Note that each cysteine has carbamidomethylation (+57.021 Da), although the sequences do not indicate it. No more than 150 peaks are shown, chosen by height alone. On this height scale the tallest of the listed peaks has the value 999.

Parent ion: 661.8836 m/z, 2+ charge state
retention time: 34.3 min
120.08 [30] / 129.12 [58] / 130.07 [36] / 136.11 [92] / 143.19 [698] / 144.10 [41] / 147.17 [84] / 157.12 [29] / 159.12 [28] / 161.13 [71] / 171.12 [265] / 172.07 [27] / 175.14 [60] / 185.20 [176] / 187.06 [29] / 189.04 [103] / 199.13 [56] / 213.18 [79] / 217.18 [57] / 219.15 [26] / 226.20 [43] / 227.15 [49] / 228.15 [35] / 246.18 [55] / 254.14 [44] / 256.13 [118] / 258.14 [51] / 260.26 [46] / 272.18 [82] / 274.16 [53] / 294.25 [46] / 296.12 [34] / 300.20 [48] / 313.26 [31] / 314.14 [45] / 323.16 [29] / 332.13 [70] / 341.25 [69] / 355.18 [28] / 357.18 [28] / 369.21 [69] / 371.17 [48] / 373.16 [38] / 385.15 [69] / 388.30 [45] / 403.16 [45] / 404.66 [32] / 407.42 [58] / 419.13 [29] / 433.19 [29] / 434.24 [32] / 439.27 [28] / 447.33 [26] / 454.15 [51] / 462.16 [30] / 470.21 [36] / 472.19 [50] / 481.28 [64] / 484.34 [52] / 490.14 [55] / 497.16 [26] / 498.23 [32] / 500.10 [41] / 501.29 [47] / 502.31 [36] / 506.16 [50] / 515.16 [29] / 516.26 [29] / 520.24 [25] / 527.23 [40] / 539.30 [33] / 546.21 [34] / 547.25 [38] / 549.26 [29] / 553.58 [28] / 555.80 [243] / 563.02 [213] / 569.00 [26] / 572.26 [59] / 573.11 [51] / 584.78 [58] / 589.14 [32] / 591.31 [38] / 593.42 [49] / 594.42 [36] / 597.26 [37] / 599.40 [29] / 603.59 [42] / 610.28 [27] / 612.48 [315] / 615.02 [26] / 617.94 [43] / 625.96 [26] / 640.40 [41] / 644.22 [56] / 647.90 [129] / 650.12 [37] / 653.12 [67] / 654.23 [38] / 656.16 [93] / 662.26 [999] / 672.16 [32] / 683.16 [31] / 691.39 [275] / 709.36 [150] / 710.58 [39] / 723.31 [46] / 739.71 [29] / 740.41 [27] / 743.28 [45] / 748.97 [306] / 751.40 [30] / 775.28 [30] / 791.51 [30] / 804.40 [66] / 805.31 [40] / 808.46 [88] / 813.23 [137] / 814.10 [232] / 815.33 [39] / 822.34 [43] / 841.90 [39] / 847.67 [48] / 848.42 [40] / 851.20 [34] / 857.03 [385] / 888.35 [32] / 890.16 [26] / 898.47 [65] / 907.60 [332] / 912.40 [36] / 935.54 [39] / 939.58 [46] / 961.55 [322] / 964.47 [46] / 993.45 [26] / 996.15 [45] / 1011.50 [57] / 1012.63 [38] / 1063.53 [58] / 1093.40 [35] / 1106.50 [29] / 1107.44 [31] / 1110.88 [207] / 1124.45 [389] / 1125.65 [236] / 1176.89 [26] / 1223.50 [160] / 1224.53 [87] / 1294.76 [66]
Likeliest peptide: VLGNMVHAIQIK (confidence 99%)
Precursor mass error: -1.0 ppm
Share of listed intensity explained: 18%
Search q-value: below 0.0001
Order taken from the database: G3-N4
Labelled peaks: 129.12 -> y1-H2O | 147.17 -> y1 | 185.20 -> a2 | 213.18 -> b2 | 260.26 -> y2 | 388.30 -> y3 | 497.16 -> b5-H2O | 498.23 -> b5-NH3 | 501.29 -> y4 | 515.16 -> b5 | 555.80 -> y10(2+) | 572.26 -> y5 | 597.26 -> b6-NH3 | 612.48 -> y11(2+) | 653.12 -> precursor-H2O(2+) | 709.36 -> y6 | 751.40 -> b7 | 804.40 -> b8-H2O | 808.46 -> y7 | 822.34 -> b8 | 935.54 -> b9 | 939.58 -> y8 | 1063.53 -> b10 | 1223.50 -> y11 | 1224.53 -> y11+i

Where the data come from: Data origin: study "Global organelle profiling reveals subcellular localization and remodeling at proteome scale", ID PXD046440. Organisms in this study: Homo sapiens and Human coronavirus OC43. Sample conditions: strain: HEK293; material: cells. The sample was digested using trypsin. Measured on Orbitrap Fusion Lumos (HCD). Fragment masses are of low resolution, good to about 0.5 m/z.